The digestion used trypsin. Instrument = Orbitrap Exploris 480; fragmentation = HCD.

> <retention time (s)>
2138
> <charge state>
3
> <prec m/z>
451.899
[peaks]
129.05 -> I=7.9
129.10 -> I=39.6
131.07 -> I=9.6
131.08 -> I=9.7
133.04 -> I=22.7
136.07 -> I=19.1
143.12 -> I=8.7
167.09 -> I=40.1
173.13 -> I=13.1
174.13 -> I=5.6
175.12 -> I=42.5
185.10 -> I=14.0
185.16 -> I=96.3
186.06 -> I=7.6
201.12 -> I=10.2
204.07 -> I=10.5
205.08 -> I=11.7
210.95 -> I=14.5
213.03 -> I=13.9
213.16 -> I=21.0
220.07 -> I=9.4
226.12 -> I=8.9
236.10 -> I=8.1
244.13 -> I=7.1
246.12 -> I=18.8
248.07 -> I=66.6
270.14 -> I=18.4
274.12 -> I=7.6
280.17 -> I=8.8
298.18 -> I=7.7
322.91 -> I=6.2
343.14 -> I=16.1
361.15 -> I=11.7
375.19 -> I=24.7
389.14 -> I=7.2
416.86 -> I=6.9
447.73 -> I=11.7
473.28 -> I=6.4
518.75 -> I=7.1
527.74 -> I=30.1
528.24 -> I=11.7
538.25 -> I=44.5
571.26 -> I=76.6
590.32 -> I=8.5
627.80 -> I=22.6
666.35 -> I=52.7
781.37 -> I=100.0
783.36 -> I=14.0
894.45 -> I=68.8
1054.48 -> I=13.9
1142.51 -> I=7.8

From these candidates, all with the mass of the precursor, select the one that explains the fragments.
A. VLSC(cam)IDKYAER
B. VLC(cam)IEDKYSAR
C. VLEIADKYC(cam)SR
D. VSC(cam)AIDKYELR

Option: A; peptide: VLSC(cam)IDKYAER.

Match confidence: near certain
Annotation: y1+ at 175.12; y3+ at 375.19; y4+ at 538.25; y5+ at 666.35; y6+ at 781.37; y7+ at 894.45; y7++ at 447.73; y8+ at 1054.48; y8++ at 527.74; y9++ at 571.26; y10++ at 627.80; b2+ at 213.16; y8-H2O++ at 518.75; a2+ at 185.16; int LS-CO at 173.13; int LS at 201.12; int SC(cam)-CO at 220.07; int DK at 244.13; int C(cam)I-CO at 246.12; int SC(cam) at 248.07; int C(cam)I at 274.12; int LSC(cam)-H2O at 343.14; int LSC(cam) at 361.15; int C(cam)ID at 389.14; C(cam) immonium at 133.04; Y immonium at 136.07